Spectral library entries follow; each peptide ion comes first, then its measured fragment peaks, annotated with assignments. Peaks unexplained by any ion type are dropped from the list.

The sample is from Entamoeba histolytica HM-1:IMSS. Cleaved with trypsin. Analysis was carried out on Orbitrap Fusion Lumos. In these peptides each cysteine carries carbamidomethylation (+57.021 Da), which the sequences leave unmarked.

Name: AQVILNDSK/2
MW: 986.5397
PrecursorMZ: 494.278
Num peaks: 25
129.10 41 y1-H2O
130.09 13 y1-NH3
147.11 20 y1
172.11 6 a2
183.08 47 b2-NH3
185.16 13 int(VI-CO)
200.10 100 b2
213.16 9 int(VI)
216.13 5 y2-H2O
227.18 4 int(IL)
228.13 5 int(QV)
230.08 3 int(ND)
234.14 26 y2
299.17 18 b3
326.24 3 int(VIL)
343.16 9 int(LND)
349.17 10 y3
446.19 5 y4-NH3
449.75 7 y8-H2O++
456.24 4 int(ILND)
463.21 28 y4
576.30 44 y5
689.38 47 y6
788.45 55 y7
899.48 9 y8-NH3
Match confidence: confident

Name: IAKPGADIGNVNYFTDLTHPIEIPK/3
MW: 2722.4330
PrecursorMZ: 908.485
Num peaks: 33
200.14 48 int(AK)
211.14 6 int(PI)
215.14 6 int(LT)
226.12 7 int(PGA)
226.16 20 y2-H2O
244.17 100 y2
313.22 6 b3
340.19 19 int(PIE)
341.15 29 int(PGAD)
357.25 14 y3
417.25 5 y7++
453.27 12 int(PIEI)
454.23 12 int(PGADI)
486.29 6 y4
653.36 7 b7
696.43 50 y6
833.49 15 y7
934.54 13 y8
937.51 10 b10
1036.57 9 b11
1047.62 9 y9
1149.09 5 y21-NH3++
1150.62 9 b12
1162.65 15 y10
1184.10 6 b22++
1197.61 7 y22-NH3++
1206.12 22 y22++
1206.62 37 y22++ iso1
1263.70 25 y11
1313.69 6 b13
1410.77 20 y12
1573.82 9 y13
1687.86 13 y14
Match confidence: confident

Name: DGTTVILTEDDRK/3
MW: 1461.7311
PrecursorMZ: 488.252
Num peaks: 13
173.06 25 b2
303.21 19 y2
418.24 25 y3
438.72 20 y7++
456.21 15 b5-H2O
495.27 23 y8++
533.27 37 y4
569.29 21 b6-H2O
644.30 13 y5-H2O
662.31 43 y5
763.36 100 y6
876.44 77 y7
989.53 37 y8
Match confidence: confident

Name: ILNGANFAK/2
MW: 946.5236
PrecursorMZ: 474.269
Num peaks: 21
120.08 42 imm. F
129.10 23 y1-H2O
130.09 11 y1-NH3
147.11 22 y1
172.07 6 int(NG)
199.18 100 a2
218.15 11 y2
227.18 24 b2
228.13 5 int(LN)
243.11 8 int(NGA)
262.12 8 int(NF)
347.21 4 y3-H2O
357.15 7 int(NGAN)
365.22 14 y3
479.26 14 y4
550.30 5 y5
607.32 31 y6
704.33 19 y7-NH3
721.36 94 y7
817.42 8 y8-NH3
834.44 35 y8
Match confidence: confident